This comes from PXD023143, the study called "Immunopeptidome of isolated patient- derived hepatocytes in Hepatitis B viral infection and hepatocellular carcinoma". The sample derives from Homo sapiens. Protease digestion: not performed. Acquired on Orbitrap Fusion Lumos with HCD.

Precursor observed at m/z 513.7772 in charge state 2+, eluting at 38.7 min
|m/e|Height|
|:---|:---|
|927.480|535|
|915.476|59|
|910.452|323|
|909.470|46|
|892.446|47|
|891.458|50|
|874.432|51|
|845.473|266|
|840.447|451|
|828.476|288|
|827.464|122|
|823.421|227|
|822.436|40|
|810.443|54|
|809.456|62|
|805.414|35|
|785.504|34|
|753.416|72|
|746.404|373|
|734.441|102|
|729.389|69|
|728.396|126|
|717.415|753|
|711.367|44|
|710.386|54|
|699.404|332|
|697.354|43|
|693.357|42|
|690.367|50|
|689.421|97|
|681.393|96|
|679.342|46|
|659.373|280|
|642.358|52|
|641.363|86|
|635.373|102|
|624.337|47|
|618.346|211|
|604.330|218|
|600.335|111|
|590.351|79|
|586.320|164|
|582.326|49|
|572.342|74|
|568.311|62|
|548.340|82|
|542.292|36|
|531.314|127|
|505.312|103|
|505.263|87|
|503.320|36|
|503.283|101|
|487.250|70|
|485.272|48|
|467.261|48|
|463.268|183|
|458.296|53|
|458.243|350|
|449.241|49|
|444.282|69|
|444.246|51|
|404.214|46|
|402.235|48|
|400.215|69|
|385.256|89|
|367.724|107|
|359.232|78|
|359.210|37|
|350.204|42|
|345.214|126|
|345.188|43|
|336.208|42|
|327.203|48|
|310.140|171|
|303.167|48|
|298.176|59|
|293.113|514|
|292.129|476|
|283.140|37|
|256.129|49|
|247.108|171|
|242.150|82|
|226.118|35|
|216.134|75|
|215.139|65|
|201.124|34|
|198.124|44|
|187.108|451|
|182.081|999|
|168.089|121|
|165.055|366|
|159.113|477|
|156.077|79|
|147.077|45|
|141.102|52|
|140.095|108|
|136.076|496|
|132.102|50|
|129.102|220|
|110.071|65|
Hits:
  VSSKTTLQY | high, 99%
Chemical formula: C45H75N11O16 | Calculated monoisotopic mass: 1025.5393 Da | Mass error: +0.5 ppm | Explained intensity: 57% | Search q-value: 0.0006 | Protein: Neuron navigator 3 (NAV3, Q8IVL0) | Measured neutral mass: 1025.540 Da | Residues the ladder does not order: none
Fragment matches:
136.076	immonium Y
159.113	a2
182.081	y1
187.108	b2
198.124	internal SK-H2O
215.139	internal TL
216.134	internal SK
242.150	internal LQ
256.129	b3-H2O
292.129	y2-H2O
293.113	y2-NH3
303.167	internal SSK
310.140	y2
350.204	b7-H2O^2
359.210	b7^2
402.235	b4
404.214	internal SSKT
444.246	internal TTLQ
444.282	internal KTTL
485.272	b5-H2O
503.283	b5
505.263	precursor-NH3^2
586.320	b6-H2O
604.330	b6
689.421	a7
699.404	b7-H2O
717.415	b7
753.416	y6
822.436	y7-H2O
823.421	y7-NH3
827.464	b8-H2O
840.447	y7
845.473	b8
909.470	y8-H2O
910.452	y8-NH3
927.480	y8